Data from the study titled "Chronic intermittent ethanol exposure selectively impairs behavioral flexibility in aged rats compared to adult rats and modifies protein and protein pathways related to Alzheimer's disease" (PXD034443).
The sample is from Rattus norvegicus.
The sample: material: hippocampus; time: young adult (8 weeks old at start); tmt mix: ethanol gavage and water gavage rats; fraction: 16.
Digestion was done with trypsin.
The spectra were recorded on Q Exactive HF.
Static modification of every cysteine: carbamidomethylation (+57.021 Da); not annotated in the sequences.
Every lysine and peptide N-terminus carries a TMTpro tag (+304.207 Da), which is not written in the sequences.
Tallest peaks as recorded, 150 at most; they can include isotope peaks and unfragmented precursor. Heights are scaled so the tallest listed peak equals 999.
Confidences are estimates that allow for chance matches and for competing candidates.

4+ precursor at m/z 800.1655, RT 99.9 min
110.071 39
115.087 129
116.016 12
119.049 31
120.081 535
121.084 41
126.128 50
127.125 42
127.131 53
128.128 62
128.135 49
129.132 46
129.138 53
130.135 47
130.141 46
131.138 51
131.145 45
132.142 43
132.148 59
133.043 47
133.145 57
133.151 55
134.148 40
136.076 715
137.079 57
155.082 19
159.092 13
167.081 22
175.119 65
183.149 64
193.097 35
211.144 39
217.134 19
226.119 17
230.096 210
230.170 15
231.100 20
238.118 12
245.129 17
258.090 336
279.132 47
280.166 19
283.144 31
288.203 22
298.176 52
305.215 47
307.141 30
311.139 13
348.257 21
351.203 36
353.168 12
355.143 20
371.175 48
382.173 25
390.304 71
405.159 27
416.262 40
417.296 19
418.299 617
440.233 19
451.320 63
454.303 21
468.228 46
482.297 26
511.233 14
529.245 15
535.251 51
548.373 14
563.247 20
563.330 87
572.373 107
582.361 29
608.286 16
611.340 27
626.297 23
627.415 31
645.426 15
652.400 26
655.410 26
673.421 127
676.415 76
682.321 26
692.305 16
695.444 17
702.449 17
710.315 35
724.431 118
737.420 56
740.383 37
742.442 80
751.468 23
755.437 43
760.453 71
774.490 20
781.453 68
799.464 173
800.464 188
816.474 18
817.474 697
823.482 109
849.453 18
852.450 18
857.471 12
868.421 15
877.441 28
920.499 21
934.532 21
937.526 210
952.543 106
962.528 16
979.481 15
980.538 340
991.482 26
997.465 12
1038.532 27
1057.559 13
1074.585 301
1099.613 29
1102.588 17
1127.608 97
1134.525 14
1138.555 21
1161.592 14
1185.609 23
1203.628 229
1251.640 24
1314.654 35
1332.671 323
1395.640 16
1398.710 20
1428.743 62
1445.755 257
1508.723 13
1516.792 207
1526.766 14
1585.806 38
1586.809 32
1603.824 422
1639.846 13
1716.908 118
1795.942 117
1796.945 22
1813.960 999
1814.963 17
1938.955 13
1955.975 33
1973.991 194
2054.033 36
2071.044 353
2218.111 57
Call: LPGTSGYFPCPLSALEEHNFLFQLR [0.99]
Mods: only the fixed ones | Error: -0.4 ppm | Precursor neutral mass: 3196.633 Da | Order taken from the database: P2-G3
Fragment annotation: {"110.07": "H immonium", "120.08": "F immonium", "121.08": "F immonium 13C", "126.13": "reporter", "127.13": "reporter", "127.13": "reporter", "128.13": "reporter", "128.14": "reporter", "129.13": "reporter", "129.14": "reporter", "130.14": "reporter", "130.14": "reporter", "131.14": "reporter", "131.15": "reporter", "132.14": "reporter", "132.15": "reporter", "133.04": "C(cam) immonium", "133.15": "reporter", "133.15": "reporter", "134.15": "reporter", "136.08": "Y immonium", "137.08": "Y immonium 13C", "155.08": "int PG", "175.12": "y1", "183.15": "int PL-28", "211.14": "int PL", "217.13": "int FP-28", "230.10": "int PC-28", "231.10": "int PC-28 13C", "245.13": "int FP", "258.09": "int PC", "280.17": "int PLS-18", "283.14": "int YF-28", "288.20": "y2", "298.18": "int PLS", "305.22": "cleaved tag", "311.14": "int YF", "355.14": "int PCP", "371.18": "int CPL", "390.30": "a1", "405.16": "int FPC", "416.26": "y3", "418.30": "b1", "468.23": "int PCPL", "482.30": "int PLSAL", "563.25": "int PGTSGY", "563.33": "y4", "572.37": "b3", "611.34": "int PLSALE", "626.30": "int PCPLSA", "645.43": "a4", "655.41": "b4-18", "673.42": "b4", "676.42": "y5", "742.44": "b5-18", "760.45": "b5", "817.47": "b6", "823.48": "y6", "920.50": "y7-17", "937.53": "y7", "952.54": "a7", "962.53": "b7-18", "980.54": "b7", "1057.56": "y8-17", "1074.59": "y8", "1099.61": "a8", "1127.61": "b8", "1185.61": "y9-18", "1203.63": "y9", "1314.65": "y10-18", "1332.67": "y10", "1445.76": "y11", "1516.79": "y12", "1585.81": "y13-18", "1586.81": "y13-18 13C", "1603.82": "y13", "1716.91": "y14", "1795.94": "y15-18", "1796.95": "y15-18 13C", "1813.96": "y15", "1814.96": "y15 13C", "1955.98": "y16-18", "1973.99": "y16", "2054.03": "y17-17", "2071.04": "y17", "2218.11": "y18"}